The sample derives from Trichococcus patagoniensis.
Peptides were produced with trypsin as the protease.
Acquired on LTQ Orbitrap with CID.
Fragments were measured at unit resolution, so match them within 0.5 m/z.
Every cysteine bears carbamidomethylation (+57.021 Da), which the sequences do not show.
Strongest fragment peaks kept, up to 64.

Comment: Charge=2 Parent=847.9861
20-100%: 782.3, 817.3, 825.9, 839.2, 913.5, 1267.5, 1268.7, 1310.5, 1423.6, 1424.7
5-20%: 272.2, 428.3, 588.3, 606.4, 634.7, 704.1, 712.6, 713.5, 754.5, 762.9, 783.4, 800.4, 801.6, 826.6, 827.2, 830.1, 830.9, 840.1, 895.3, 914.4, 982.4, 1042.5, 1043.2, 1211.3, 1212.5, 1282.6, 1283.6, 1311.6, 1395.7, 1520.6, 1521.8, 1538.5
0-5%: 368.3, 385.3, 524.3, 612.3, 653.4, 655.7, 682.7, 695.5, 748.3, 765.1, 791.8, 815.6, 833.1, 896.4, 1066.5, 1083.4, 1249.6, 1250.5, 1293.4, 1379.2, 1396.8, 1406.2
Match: LGTRPQEISTQVLPR
Certainty: 99%
Modified residues: none; Calculated monoisotopic mass: 1693.9475 Da; Precursor error: +6.0 ppm; Backbone bonds with an ion: 11 of 14; From protein: Adenylosuccinate lyase (C8U37_11340, A0A2T5IIG7); Position in protein: 202-216; Protein's organism: Trichococcus patagoniensis
Explained peaks: [(385.3, "y(3)"), (428.3, "b(4)"), (606.4, "b(11)(2+)"), (612.3, "y(5)"), (653.4, "b(6)"), (713.5, "y(6)"), (762.9, "y(13)(2+)"), (782.3, "b(7)"), (783.4, "b(7)+i"), (800.4, "y(7)"), (839.2, "parent-18(2+)"), (895.3, "b(8)"), (913.5, "y(8)"), (914.4, "y(8)+i"), (982.4, "b(9)"), (1042.5, "y(9)"), (1066.5, "b(10)-17"), (1083.4, "b(10)"), (1211.3, "b(11)"), (1249.6, "y(11)-18"), (1267.5, "y(11)"), (1282.6, "a(12)"), (1310.5, "b(12)"), (1311.6, "b(12)+i"), (1395.7, "a(13)"), (1423.6, "y(12)"), (1424.7, "y(12)+i"), (1520.6, "b(14)")]